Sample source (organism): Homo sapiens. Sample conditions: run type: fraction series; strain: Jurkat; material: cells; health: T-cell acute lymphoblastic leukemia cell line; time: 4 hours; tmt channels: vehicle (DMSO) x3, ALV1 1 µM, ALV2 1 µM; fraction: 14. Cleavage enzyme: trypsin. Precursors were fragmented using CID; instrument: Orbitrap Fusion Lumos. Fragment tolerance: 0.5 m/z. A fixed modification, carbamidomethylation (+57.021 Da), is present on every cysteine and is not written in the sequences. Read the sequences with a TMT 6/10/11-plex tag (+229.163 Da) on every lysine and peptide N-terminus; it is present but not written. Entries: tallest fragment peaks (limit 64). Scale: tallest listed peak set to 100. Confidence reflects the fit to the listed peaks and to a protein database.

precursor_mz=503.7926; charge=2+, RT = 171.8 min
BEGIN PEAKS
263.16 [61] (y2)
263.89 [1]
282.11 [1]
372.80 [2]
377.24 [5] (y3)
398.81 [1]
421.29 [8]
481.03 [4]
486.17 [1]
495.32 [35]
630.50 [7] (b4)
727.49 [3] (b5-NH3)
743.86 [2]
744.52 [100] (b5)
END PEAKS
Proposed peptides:
#1 SLSLNPF	fair, 70%